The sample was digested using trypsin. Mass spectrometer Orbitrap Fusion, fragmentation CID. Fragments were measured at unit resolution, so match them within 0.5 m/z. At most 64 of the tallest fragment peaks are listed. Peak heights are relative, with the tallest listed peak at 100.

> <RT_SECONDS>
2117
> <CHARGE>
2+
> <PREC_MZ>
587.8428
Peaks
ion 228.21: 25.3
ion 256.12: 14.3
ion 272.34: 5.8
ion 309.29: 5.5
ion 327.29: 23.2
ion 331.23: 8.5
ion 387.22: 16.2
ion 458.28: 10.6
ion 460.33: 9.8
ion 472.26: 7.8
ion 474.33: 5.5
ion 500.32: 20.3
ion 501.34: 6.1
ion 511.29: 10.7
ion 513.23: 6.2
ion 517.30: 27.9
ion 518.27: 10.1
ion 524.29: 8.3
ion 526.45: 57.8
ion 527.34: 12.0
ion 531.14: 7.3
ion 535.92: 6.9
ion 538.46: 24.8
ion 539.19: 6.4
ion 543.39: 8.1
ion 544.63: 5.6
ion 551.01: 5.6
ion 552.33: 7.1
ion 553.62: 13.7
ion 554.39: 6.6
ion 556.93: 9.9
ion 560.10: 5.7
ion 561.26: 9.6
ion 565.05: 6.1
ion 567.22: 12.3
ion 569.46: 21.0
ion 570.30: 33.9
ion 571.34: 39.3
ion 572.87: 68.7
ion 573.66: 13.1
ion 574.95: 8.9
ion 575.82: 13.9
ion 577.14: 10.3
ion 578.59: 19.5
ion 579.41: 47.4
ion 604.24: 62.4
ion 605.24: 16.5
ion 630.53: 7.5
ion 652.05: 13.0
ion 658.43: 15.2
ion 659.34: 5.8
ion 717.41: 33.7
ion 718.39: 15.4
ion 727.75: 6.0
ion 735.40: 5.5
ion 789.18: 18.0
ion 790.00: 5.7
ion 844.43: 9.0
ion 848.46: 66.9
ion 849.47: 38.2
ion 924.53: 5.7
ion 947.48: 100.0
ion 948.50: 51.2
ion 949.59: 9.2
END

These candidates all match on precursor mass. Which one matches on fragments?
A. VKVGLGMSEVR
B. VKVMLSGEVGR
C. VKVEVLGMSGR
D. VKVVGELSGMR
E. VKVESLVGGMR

Best fit: B
Tally of matched b and y ions: 9 for A, 17 for B, 8 for C, 7 for D and 9 for E.

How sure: 0.99
What each peak is: b(2) = 228.21, b(3)-H2O = 309.29, b(3) = 327.29, y(3) = 331.23, b(4) = 458.28, y(4) = 460.33, b(9)++ = 472.26, y(9)++ = 474.33, y(5) = 517.30, y(5) 13C = 518.27, y(10)++ = 538.46, a(5) = 543.39, b(5) = 571.34, y(6) = 604.24, y(6) 13C = 605.24, b(6) = 658.43, b(6) 13C = 659.34, y(7) = 717.41, y(7) 13C = 718.39, b(8) = 844.43, y(8) = 848.46, y(8) 13C = 849.47, y(9) = 947.48, y(9) 13C = 948.50